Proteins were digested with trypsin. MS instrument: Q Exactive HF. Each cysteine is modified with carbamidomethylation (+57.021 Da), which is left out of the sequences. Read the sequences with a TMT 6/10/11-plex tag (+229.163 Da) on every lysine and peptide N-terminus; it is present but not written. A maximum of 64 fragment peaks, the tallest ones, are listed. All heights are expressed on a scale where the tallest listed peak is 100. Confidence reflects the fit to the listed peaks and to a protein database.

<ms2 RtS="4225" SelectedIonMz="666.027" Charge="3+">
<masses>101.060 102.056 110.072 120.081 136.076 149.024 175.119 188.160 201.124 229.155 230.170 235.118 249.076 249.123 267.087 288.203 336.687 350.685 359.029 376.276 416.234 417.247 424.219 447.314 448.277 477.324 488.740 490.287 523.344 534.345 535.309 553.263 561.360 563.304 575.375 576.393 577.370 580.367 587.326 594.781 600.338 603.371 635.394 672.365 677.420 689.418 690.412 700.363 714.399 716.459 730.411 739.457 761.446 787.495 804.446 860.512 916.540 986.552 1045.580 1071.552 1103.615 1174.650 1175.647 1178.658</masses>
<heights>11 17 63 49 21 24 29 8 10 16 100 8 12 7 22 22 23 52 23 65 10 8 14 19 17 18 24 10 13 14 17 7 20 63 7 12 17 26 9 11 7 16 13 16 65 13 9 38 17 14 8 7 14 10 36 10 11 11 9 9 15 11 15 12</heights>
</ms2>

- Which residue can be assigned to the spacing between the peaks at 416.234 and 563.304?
  A difference of 147.070 is observed; it matches phenylalanine (F), residue mass 147.068.

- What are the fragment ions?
  230.170 → tag ion
376.276 → y1
677.420 → y4
110.072 → imm H
563.304 → b3
350.685 → b4²⁺
120.081 → imm F
700.363 → b4
580.367 → y3
488.740 → b6²⁺
535.309 → a3
102.056 → imm E
672.365 → a4
424.219 → b5²⁺
523.344 → y2
594.781 → b8-H2O²⁺
416.234 → b2
553.263 → b7²⁺

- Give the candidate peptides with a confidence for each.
  EGFHFEETLPGFK - 0.99

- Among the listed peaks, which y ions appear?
  y1, y2, y3 and y4.